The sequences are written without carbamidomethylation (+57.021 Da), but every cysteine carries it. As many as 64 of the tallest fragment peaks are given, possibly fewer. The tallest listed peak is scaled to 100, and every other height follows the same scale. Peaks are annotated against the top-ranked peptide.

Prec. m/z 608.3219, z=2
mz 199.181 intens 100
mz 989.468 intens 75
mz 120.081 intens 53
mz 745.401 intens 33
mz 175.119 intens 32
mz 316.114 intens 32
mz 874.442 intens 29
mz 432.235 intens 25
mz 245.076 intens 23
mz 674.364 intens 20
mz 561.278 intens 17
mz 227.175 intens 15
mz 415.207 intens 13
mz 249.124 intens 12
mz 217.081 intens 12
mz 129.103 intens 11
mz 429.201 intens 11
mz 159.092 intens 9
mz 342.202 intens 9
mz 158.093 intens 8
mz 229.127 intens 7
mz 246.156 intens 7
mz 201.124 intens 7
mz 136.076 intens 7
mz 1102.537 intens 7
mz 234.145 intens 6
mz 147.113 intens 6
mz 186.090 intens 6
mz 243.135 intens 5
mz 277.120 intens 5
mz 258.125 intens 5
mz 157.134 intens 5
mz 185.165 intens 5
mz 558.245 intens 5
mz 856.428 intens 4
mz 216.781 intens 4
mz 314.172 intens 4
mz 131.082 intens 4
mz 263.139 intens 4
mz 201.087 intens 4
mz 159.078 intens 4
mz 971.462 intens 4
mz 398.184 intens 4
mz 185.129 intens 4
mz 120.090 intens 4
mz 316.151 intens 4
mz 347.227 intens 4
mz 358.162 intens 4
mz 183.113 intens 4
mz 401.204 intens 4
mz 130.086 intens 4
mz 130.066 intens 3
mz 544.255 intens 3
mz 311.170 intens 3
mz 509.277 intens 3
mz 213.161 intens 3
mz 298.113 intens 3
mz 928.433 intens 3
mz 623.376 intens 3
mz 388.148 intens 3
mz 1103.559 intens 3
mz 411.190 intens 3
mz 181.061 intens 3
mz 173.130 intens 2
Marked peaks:
ion	m/z
int(AI-CO)	157.134
y1-NH3	158.093
Imm-W	159.092
y1	175.119
int(AI)	185.129
a2	199.181
int(EA)	201.087
int(DE-CO)	217.081
b2	227.175
y2-NH3	229.127
int(IE)	243.135
int(DE)	245.076
y2	246.156
int(WA)	258.125
int(EAI)	314.172
int(DEA)	316.114
b3	342.202
int(IDE)	358.162
y3-NH3	415.207
int(IDEA)	429.201
y3	432.235
y4-NH3	544.255
y4	561.278
y5	674.364
y6	745.401
y7-H2O	856.428
y7	874.442
y8-H2O	971.462
y8	989.468
Peptide matches:
#1 LIDEAIEWAR - 0.99
Theoretical neutral mass: 1214.6295 Da
Mass error: -0.2 ppm
Share of listed intensity explained: 72%
Measured neutral mass: 1214.629 Da
Order taken from the database: none

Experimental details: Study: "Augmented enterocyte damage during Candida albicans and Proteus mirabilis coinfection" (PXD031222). The study covers Candida albicans and Proteus mirabilis HI4320. Recorded for this sample: strain: HI4320; medium: KBM cell culture medium; treatment: none (unconditioned medium); time: 5 h. Digested with trypsin. Mass spectrometer: Q Exactive HF.